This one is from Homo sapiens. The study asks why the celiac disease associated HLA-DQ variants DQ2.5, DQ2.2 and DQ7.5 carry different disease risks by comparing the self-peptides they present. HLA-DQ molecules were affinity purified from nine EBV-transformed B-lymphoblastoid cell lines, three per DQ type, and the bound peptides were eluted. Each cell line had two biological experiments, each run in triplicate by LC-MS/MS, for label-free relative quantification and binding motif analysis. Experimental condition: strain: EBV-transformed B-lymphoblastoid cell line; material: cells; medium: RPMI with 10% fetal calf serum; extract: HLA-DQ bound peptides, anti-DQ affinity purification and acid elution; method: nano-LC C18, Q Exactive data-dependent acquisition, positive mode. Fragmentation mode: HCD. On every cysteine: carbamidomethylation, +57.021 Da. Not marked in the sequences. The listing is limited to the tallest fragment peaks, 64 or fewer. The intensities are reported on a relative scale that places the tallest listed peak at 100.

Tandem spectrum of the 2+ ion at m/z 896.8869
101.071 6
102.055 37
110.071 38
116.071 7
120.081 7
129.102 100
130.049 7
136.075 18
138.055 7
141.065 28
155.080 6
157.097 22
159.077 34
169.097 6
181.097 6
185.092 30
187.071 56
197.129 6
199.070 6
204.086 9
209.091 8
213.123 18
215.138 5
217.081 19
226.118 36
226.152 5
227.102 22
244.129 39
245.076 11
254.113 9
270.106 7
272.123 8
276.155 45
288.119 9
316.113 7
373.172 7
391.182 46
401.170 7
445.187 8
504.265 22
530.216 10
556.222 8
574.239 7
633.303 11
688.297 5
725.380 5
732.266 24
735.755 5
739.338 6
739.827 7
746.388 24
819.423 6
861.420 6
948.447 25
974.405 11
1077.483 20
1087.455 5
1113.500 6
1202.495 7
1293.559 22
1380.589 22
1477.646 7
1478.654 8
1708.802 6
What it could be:
- ADEPSSEESDLEIDKE	very strong
Mods: none
Molecular formula: C72H113N17O36
Theoretical neutral mass: 1791.7534 Da
Intensity explained: 42%
Observed mass: 1791.759 Da
Order not fixed by the main ion series: A1-D2, S6-E7, K15-E16
Annotated peaks:
ion	m/z
immonium E	102.055
y1-H2O	130.049
a2	159.077
b2	187.071
internal PSS-H2O	254.113
internal PSS	272.123
y2	276.155
a3	288.119
b3	316.113
y3-H2O	373.172
y3	391.182
y4	504.265
y5	633.303
y13²⁺	739.338
y6	746.388
y7	861.420
y8	948.447
y9	1077.483
y11	1293.559
y12	1380.589
y13	1477.646
y13 iso1	1478.654